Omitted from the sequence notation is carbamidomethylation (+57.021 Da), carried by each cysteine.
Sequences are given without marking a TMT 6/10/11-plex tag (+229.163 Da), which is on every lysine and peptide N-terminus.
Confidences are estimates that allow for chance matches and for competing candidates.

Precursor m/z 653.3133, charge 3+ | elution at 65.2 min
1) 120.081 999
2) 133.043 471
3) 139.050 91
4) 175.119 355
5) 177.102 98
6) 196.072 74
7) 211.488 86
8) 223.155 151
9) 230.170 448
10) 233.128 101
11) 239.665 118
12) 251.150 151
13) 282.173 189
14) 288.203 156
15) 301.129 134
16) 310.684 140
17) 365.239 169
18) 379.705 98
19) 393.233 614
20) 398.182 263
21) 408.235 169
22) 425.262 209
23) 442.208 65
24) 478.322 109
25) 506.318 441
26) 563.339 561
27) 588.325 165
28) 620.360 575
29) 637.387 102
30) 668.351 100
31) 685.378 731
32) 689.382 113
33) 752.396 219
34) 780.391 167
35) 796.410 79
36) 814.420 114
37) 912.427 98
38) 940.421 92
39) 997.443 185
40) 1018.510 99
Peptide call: YIGGCCGFEPYHIR
Certainty: 99%
Close rivals: none in contention
Modified residues: only the fixed ones
Chemical formula: C85[13C]4H129N22[15N]O23S2
Matched intensity: 86%
Bonds covered: 13 of 13
Order not fixed by the main ion series: none
Annotation: 120.081: imm. F, 133.043: imm. C(cam), 175.119: y1, 223.155: internal HI-CO, 230.170: tag ion, 251.150: internal HI, 288.203: y2, 301.129: internal YH, 365.239: a1, 393.233: b1, 398.182: internal PYH, 408.235: y3-NH3, 425.262: y3, 478.322: a2, 506.318: b2, 563.339: b3, 588.325: y4, 620.360: b4, 668.351: y5-NH3, 685.378: y5, 752.396: a5, 780.391: b5, 796.410: y6-H2O, 814.420: y6, 912.427: a6, 940.421: b6, 997.443: b7, 1018.510: y8

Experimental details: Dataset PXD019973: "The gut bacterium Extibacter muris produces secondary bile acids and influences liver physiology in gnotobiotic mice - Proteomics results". The sample material stems from Mus musculus. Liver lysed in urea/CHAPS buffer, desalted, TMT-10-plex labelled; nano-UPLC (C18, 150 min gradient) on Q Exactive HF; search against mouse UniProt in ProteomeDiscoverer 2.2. The protein sample was treated with trypsin for digestion. Measured on Q Exactive HF.